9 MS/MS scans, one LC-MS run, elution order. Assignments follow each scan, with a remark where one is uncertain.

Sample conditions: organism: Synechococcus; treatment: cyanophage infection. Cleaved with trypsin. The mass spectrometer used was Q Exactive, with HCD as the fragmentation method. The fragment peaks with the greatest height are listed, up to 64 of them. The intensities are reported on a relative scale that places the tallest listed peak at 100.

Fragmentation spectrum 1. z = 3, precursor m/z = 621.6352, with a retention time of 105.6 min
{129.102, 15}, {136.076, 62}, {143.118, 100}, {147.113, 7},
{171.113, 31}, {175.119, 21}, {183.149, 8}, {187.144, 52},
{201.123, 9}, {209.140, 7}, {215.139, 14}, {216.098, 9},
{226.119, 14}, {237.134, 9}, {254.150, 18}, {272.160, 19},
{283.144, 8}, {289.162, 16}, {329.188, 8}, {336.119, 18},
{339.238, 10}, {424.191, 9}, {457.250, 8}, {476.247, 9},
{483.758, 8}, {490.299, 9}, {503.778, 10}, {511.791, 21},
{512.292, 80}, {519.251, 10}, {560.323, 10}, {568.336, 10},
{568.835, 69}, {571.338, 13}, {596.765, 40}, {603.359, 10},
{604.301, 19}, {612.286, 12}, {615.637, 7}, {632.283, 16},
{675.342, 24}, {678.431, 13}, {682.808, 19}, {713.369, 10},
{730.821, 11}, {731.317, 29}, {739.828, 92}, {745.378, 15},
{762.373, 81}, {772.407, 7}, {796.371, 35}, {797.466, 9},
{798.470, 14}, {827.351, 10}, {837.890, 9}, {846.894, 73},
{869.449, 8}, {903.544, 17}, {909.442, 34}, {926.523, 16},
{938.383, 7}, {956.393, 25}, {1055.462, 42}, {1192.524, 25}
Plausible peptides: unknown

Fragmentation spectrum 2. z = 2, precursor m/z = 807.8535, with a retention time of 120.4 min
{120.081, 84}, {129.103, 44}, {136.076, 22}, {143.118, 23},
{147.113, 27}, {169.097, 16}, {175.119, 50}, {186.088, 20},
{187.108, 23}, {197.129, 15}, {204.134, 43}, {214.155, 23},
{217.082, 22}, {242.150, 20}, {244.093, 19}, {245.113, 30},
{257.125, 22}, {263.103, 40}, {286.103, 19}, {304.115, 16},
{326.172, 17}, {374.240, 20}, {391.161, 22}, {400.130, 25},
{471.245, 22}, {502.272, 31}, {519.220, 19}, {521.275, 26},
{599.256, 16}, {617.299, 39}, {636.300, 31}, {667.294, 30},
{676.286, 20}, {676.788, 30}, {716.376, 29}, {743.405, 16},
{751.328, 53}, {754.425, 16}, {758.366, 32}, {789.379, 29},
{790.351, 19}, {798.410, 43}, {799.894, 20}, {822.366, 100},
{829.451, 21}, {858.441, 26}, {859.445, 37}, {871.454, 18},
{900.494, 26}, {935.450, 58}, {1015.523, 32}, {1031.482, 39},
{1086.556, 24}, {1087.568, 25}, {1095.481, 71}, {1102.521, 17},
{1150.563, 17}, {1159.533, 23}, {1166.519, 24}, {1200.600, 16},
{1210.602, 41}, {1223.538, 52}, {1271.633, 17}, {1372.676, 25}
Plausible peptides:
1. FDQGAC[Carbamidomethyl]LADDM[Oxidation]GLGK picked at isotope +1 (prob. 0.99)
Molecular formula: C66H104N18O25S2
Explained peaks: 822.37 is y8; 120.08 is Imm-F; 1095.48 is y10; 935.45 is y9; 751.33 is y7; 1223.54 is y12; 129.10 is y1-H2O; 204.13 is y2; 263.10 is b2; 1031.48 is y10-CH4SO; 758.37 is y8-CH4SO; 636.30 is y6; 667.29 is y13-H2O^2+; 147.11 is y1; 521.28 is y5; 1166.52 is y11; 187.11 is y2-NH3; 391.16 is b3; 257.13 is internal QGA; 374.24 is y4; 519.22 is b5; 871.45 is y9-CH4SO; 1102.52 is y11-CH4SO

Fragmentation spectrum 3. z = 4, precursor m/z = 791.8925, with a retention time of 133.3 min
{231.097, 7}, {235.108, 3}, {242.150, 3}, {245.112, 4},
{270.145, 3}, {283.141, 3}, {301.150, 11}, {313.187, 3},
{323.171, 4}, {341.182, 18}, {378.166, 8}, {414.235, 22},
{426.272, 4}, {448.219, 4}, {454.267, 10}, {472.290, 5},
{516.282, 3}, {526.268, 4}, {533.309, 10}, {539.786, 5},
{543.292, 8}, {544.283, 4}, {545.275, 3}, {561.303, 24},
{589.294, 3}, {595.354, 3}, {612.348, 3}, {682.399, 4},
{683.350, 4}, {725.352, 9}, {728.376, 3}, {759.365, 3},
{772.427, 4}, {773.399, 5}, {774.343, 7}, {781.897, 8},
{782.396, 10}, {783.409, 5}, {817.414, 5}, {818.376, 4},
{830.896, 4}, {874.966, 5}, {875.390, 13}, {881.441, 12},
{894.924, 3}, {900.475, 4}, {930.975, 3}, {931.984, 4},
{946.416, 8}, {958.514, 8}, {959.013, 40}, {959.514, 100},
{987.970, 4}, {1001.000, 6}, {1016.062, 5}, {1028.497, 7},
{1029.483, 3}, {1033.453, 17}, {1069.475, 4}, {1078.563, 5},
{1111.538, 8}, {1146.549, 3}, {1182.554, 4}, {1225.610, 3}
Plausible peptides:
1. [Carbamidomethyl]-IEEHAKPISDSNAIAQVGTISAGNDEEVGR (prob. 0.25)
2. other (prob. 0.75)
Explained peaks: 1033.45 is y10; 875.39 is y8; 881.44 is b16^2+; 782.40 is b14^2+ isotope; 725.35 is b13^2+; 781.90 is b14^2+; 946.42 is y9; 958.51 is b8-NH3; 1001.00 is b19-H2O^2+; 817.41 is b15^2+; 818.38 is y7; 545.28 is b15^3+; 589.29 is y5; 930.98 is b17^2+; 1146.55 is y11

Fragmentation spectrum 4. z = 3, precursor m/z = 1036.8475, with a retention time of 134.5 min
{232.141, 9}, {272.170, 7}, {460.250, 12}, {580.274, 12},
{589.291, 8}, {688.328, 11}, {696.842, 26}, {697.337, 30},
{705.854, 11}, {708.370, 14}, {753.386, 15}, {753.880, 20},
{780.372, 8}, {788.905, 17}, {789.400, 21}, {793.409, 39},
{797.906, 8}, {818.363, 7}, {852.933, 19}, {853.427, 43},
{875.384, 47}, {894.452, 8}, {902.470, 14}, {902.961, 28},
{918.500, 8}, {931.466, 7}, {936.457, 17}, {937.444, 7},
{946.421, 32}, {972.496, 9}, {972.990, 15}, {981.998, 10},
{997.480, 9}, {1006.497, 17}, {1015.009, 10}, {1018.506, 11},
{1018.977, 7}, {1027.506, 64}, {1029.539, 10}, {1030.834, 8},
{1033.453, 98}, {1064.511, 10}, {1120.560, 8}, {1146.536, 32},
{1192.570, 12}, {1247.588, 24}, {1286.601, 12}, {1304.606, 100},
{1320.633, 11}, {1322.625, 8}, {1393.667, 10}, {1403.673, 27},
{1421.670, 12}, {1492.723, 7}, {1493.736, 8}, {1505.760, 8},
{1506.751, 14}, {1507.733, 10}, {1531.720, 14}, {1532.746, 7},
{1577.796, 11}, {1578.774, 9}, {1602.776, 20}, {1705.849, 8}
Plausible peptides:
1. IEEHAKPISDSN[Deamidated]AIAQVGTISAGNDEEVGR (prob. 0.95)
Molecular formula: C129H210N38O51
Explained peaks: 1304.61 is y13; 1033.45 is y10; 875.38 is y8; 853.43 is b16^2+; 946.42 is y9; 1146.54 is y11; 697.34 is b13^2+; 902.96 is b17^2+; 1403.67 is y14; 1247.59 is y12; 789.40 is b15^2+; 753.88 is b14^2+; 1602.78 is y16; 972.99 is b19-H2O^2+; 708.37 is b6; 1506.75 is b14; 1531.72 is y15; 580.27 is b5; 1192.57 is y24-NH3^2+; 460.25 is y4; 1286.60 is y13-H2O; 688.33 is b13-H2O^2+; 1577.80 is b15; 1393.67 is b13; 982.00 is b19^2+; 1029.54 is b20-H2O^2+; 232.14 is y2; 894.45 is b17-NH3^2+; 1120.56 is b10; 918.50 is b8; 589.29 is y5; 1322.63 is b12; 1705.85 is b16; 1030.83 is parent-H2O^3+; 818.36 is y7; 931.47 is b18^2+

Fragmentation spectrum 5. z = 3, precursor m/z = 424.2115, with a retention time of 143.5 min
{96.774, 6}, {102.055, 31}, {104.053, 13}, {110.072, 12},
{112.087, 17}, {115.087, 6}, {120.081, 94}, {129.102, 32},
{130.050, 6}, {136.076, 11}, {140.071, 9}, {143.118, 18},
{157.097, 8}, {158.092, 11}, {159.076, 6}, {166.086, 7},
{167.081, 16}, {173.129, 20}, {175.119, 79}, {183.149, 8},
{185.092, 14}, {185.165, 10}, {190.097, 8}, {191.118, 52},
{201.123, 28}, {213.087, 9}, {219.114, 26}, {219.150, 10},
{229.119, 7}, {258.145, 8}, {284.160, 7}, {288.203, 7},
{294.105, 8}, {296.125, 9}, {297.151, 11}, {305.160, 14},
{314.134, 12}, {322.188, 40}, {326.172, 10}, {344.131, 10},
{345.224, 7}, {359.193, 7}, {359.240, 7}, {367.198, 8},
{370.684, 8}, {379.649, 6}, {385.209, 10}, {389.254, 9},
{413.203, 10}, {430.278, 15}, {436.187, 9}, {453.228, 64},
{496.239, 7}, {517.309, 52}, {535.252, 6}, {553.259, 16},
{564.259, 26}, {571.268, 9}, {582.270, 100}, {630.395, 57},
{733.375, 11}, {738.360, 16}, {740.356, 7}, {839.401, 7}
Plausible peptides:
1. ETTVTGVEMFR picked at isotope +1 (prob. 0.99)
Molecular formula: C54H88N14O19S
Explained peaks: 582.27 is y4; 120.08 is Imm-F; 175.12 is y1; 453.23 is y3; 322.19 is y2; 129.10 is internal GV-CO; 102.06 is a1; 201.12 is internal TV; 564.26 is y4-H2O; 173.13 is internal TV-CO; 112.09 is Imm-R-NH3; 738.36 is y6; 305.16 is y2-NH3; 104.05 is Imm-M; 314.13 is b3-H2O; 158.09 is y1-NH3; 413.20 is b4-H2O; 571.27 is b6-H2O; 213.09 is b2-H2O; 157.10 is internal GV; 258.15 is internal VTG; 229.12 is internal VE; 839.40 is y7; 359.19 is internal TVTG; 159.08 is internal TG

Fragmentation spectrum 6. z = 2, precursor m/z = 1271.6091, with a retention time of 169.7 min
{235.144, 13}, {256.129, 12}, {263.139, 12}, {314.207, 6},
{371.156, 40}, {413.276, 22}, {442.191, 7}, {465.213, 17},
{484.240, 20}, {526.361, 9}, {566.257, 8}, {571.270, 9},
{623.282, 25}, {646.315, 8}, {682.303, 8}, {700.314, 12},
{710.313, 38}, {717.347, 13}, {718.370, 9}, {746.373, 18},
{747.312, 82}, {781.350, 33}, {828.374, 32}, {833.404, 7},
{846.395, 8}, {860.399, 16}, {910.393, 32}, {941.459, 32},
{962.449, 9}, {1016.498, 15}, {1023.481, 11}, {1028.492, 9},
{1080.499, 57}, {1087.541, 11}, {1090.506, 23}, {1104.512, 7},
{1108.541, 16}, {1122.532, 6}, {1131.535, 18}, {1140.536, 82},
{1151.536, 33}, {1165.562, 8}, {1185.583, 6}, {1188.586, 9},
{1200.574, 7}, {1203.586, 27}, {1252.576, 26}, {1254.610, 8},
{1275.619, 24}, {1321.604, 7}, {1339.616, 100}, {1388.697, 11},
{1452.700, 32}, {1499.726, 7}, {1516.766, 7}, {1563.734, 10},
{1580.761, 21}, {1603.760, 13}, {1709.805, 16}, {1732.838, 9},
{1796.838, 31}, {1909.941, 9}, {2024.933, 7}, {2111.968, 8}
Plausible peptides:
1. VYP[Oxidation]AADLSEQISTAGLEASGTGNM[Oxidation]K (prob. 0.65)
2. other (prob. 0.35)
Explained peaks: 1339.62 is y14; 1140.54 is y23^2+; 1080.50 is y11; 371.16 is internal P[Oxidation]AAD; 710.31 is y7; 781.35 is y8; 1151.54 is y12; 910.39 is y9; 1452.70 is y15; 1796.84 is y18; 1203.59 is b11; 1252.58 is y13; 623.28 is y6; 1275.62 is y14-CH4SO; 1090.51 is b10; 1580.76 is y16; 484.24 is internal P[Oxidation]AADL; 1131.54 is y23-H2O^2+; 746.37 is b7; 465.21 is y4; 1709.81 is y17; 1108.54 is y23-CH4SO^2+; 1016.50 is y11-CH4SO; 235.14 is a2; 263.14 is b2; 256.13 is internal P[Oxidation]AA; 1023.48 is y10; 1087.54 is y12-CH4SO; 1388.70 is y15-CH4SO; 1563.73 is y16-NH3; 1732.84 is y18-CH4SO; 571.27 is internal P[Oxidation]AADLS; 962.45 is b9; 1188.59 is y13-CH4SO; 846.40 is y17-H2O^2+; 646.32 is y7-CH4SO; 566.26 is y5; 833.40 is b8; 2024.93 is y20; 1516.77 is y16-CH4SO; 1321.60 is y14-H2O; 1185.58 is b11-H2O

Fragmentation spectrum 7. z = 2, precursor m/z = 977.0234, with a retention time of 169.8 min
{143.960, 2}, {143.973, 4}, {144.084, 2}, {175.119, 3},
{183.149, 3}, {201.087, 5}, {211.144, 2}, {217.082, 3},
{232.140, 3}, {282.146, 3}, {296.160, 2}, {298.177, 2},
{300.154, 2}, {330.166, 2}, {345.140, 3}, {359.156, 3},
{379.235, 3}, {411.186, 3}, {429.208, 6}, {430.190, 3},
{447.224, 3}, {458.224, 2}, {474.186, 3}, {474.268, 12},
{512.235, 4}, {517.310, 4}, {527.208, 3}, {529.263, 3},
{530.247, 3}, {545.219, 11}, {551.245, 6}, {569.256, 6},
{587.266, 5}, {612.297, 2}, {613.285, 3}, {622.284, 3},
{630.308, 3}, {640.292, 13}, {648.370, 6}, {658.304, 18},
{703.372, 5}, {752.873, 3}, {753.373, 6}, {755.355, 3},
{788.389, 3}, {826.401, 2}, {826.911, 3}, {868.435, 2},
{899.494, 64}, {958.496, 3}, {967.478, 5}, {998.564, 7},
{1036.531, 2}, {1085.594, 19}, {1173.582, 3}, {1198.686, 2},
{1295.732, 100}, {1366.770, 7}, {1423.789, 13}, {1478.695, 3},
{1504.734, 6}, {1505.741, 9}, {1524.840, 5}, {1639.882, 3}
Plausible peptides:
1. EIADTGAPISVPVGEATLGR (prob. 0.99)
Molecular formula: C84H141N23O30
Explained peaks: 1295.73 is y13; 899.49 is y9; 1085.59 is y11; 658.30 is b7; 1423.79 is y15; 640.29 is b7-H2O; 1366.77 is y14; 998.56 is y10; 648.37 is y13^2+; 569.26 is b6-H2O; 587.27 is b6; 1524.84 is y16; 201.09 is internal EA; 703.37 is y7; 517.31 is y5; 512.24 is b5-H2O; 232.14 is y2; 175.12 is y1; 359.16 is internal GEAT; 630.31 is a7; 345.14 is internal ADTG; 755.36 is b8; 183.15 is internal PI-CO; 411.19 is b4-H2O; 530.25 is b5; 217.08 is internal DT; 1198.69 is y12; 300.15 is internal IAD; 868.44 is b9; 296.16 is b3-H2O; 1036.53 is b11-H2O; 211.14 is internal PI; 298.18 is internal PIS

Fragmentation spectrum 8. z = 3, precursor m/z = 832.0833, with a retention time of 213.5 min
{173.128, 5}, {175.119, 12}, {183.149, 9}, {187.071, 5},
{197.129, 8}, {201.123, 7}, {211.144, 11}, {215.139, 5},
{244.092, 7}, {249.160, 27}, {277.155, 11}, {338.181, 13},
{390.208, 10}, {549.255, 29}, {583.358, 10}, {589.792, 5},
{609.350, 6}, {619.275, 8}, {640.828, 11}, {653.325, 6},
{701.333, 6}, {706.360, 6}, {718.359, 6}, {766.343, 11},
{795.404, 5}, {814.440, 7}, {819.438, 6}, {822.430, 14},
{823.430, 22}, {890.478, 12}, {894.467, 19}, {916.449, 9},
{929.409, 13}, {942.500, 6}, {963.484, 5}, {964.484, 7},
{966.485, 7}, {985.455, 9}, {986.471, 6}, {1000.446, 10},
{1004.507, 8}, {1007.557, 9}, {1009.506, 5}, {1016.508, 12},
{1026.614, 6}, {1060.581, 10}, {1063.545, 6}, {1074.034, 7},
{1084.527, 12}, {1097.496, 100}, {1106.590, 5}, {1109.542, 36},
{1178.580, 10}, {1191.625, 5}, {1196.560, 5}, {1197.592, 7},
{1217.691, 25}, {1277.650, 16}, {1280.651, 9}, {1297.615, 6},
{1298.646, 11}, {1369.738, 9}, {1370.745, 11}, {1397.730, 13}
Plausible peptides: unidentified

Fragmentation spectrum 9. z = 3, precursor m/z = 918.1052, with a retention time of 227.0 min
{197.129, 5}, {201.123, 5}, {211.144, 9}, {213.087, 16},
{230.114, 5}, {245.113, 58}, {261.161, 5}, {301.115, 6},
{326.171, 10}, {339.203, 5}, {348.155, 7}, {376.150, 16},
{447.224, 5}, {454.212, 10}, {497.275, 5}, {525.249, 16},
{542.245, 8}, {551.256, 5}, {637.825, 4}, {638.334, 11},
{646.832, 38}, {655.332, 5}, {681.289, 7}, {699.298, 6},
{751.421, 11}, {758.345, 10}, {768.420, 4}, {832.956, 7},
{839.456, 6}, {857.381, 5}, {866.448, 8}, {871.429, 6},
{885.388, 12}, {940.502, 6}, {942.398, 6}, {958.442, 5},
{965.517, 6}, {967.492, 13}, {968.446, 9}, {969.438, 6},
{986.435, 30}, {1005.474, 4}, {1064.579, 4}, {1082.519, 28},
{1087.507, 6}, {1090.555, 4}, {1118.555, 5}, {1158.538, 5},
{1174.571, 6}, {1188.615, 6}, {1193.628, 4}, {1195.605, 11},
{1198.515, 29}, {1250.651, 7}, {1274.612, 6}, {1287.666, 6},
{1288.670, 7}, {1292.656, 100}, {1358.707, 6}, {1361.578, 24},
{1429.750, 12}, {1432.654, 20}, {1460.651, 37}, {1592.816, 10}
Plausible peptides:
1. YRDTYWTPDYVPLDTDLLAC[Carbamidomethyl]FK (prob. 0.99)
Molecular formula: C128H182N28O38S
Explained peaks: 1292.66 is y11; 646.83 is y11^2+; 1460.65 is b11; 986.44 is b7; 1198.52 is b9; 1082.52 is y9; 1361.58 is b10; 1432.65 is a11; 376.15 is internal PDY; 213.09 is internal PD; 525.25 is y4; 967.49 is y8; 885.39 is b6; 1195.61 is y10; 638.33 is y5; 751.42 is y6; 326.17 is internal PLD; 454.21 is y3; 211.14 is internal PL; 542.25 is b8^2+; 866.45 is y7; 681.29 is b10^2+; 197.13 is internal VP; 958.44 is a7; 655.33 is internal PLDTDL; 637.83 is y11-H2O^2+